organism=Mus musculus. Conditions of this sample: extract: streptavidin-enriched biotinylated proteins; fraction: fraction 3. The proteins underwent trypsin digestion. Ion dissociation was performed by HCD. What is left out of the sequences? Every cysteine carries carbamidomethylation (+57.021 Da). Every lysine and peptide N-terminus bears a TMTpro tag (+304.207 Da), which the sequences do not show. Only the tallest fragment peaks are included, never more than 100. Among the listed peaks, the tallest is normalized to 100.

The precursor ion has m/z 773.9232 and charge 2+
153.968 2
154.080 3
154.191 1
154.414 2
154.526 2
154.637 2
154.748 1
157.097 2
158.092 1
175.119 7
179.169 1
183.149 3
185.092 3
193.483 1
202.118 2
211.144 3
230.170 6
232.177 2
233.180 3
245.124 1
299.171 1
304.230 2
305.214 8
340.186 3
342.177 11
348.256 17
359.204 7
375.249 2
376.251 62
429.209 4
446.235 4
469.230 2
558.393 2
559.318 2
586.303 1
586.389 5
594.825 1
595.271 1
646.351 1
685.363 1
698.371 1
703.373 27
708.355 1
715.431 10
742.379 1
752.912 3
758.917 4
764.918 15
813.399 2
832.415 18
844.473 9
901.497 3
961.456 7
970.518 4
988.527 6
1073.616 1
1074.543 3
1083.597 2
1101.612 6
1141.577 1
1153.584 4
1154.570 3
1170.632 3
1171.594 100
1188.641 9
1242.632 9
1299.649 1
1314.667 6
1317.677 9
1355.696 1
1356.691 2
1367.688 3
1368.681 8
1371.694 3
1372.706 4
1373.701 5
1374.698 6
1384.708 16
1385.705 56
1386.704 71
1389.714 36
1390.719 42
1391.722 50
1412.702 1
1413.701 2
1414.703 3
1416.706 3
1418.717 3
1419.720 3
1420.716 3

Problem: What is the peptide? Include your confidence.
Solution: APLEEGSLSPSR (99%)

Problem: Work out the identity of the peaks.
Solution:
| m/z | ion |
|---|---|
| 175.119 | y1 |
| 359.204 | y3 |
| 446.235 | y4 |
| 559.318 | y5 |
| 646.351 | y6 |
| 703.373 | y7 |
| 832.415 | y8 |
| 961.456 | y9 |
| 1074.543 | y10 |
| 1171.594 | y11 |
| 586.303 | y11++ |
| 376.251 | b1 |
| 586.389 | b3 |
| 715.431 | b4 |
| 844.473 | b5 |
| 901.497 | b6 |
| 988.527 | b7 |
| 1101.612 | b8 |
| 1188.641 | b9 |
| 158.092 | y1-NH3 |
| 245.124 | y2-NH3 |
| 342.177 | y3-NH3 |
| 429.209 | y4-NH3 |
| 685.363 | y7-H2O |
| 1153.584 | y11-H2O |
| 1154.570 | y11-NH3 |
| 970.518 | b7-H2O |
| 1083.597 | b8-H2O |
| 1170.632 | b9-H2O |
| 348.256 | a1 |
| 558.393 | a3 |
| 1073.616 | a8 |
| 764.918 | prec-H2O++ |
| 157.097 | internal SP-CO |
| 183.149 | internal PL-CO |
| 185.092 | internal SP |
| 211.144 | internal PL |
| 340.186 | internal PLE |
| 469.230 | internal PLEE |
| 305.214 | whole tag |

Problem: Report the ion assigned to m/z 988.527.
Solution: Ion: b7. m/z: 988.527. Corresponds to the first 7 residues (APLEEGS), charge 1+.